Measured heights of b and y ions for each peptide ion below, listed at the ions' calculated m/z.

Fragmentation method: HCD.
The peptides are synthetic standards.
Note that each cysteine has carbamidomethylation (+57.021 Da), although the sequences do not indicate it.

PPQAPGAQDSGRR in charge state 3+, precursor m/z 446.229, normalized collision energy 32
175.119 [12.0] <y1>
195.113 [4.0] <b2>
238.140 [32.0] <y4++>
323.171 [5.0] <b3>
388.242 [2.0] <y3>
394.208 [7.0] <b4>
395.202 [3.0] <y7++>
423.712 [6.0] <y8++>
472.239 [73.0] <y9++>
475.274 [15.0] <y4>
507.757 [67.0] <y10++>
548.283 [6.0] <b6>
571.787 [40.0] <y11++>
581.784 [1.0] <b12++>
590.300 [3.0] <y5>
619.320 [4.0] <b7>
620.313 [100.0] <y12++>
862.405 [4.0] <b9>
943.470 [5.0] <y9>
1014.508 [1.0] <y10>

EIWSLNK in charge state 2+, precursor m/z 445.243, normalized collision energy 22
147.113 [5.0] <y1>
243.134 [15.0] <b2>
261.156 [20.0] <y2>
324.179 [63.0] <y5++>
374.240 [20.0] <y3>
380.721 [3.0] <y6++>
461.272 [91.0] <y4>
647.351 [100.0] <y5>
760.435 [1.0] <y6>

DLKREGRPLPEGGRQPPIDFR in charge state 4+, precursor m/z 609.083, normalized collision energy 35
175.119 [9.2] <y1>
322.187 [100.0] <y2>
372.706 [2.6] <y6++>
428.243 [13.2] <b7++>
521.290 [10.5] <b14+++>
563.976 [5.3] <b15+++>
571.807 [5.3] <y10++>
597.992 [5.3] <y16+++>
641.006 [1.3] <y17+++>
642.357 [2.6] <b5>
646.359 [5.3] <b11++>
647.351 [6.6] <y5>
666.373 [14.5] <b18+++>
684.855 [9.2] <y12++>
699.378 [7.9] <b6>
703.381 [2.6] <b13++>
704.715 [81.6] <b19+++>
744.404 [7.9] <y6>
773.433 [3.9] <y20+++>
781.432 [3.9] <b14++>
789.923 [6.6] <y14++>

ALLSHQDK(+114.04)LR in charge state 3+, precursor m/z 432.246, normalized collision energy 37
175.119 [34.0] <y1>
185.128 [19.0] <b2>
288.203 [9.0] <y2>
455.746 [70.0] <y6++>
499.262 [32.0] <y7++>
504.267 [3.0] <b8++>
530.341 [38.0] <y3>
555.804 [8.0] <y8++>
612.346 [2.0] <y9++>
645.368 [64.0] <y4>
773.426 [100.0] <y5>
910.485 [14.0] <y6>
997.517 [14.0] <y7>

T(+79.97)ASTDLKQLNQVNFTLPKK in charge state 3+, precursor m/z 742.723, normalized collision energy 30
147.113 [32.0] <y1>
253.058 [7.0] <b2>
275.208 [11.0] <y2>
372.261 [100.0] <y3>
473.790 [4.0] <y8++>
485.345 [13.0] <y4>
586.392 [9.0] <y5>
733.461 [24.0] <y6>
779.459 [8.0] <y13++>
836.001 [8.0] <y14++>
847.504 [81.0] <y7>
893.515 [6.0] <y15++>
944.039 [8.0] <y16++>
946.572 [34.0] <y8>
987.555 [6.0] <y17++>
1074.631 [11.0] <y9>
1188.674 [12.0] <y10>